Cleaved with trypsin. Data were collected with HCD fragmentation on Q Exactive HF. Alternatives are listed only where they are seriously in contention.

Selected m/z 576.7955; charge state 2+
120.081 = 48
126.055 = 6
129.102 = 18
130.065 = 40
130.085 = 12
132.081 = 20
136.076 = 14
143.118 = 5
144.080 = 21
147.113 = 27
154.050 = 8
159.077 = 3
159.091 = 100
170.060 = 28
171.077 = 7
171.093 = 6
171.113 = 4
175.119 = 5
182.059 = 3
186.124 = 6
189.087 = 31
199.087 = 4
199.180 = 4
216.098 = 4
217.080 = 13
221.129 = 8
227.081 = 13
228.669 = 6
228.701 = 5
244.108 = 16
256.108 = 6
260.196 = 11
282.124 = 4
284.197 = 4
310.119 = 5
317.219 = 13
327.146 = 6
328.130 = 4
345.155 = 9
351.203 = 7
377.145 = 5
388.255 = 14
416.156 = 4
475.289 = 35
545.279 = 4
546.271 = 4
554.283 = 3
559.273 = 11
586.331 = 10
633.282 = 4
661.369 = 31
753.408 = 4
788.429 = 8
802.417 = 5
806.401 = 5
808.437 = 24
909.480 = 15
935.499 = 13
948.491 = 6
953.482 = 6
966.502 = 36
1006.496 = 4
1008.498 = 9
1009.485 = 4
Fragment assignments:
immonium F	120.081
y1-H2O	129.102
y1-NH3	130.085
internal-GL-CO	143.118
y1	147.113
internal-GT	159.077
immonium W	159.091
internal-GL	171.113
internal-SAG	216.098
b2	244.108
y2	260.196
y3	317.219
b3-H2O	327.146
b3	345.155
y4	388.255
y5	475.289
y6	661.369
y7	808.437
y8	909.480
y9-H2O	948.491
y9	966.502
What it could be:
1. WGTFWSAGLK: 0.99
Formula: C57H77N13O13; Error: +0.1 ppm; Explained intensity: 53%; Bonds covered: 9 of 9; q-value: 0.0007; Precursor neutral mass: 1151.576 Da; Residues whose order the peaks leave open: none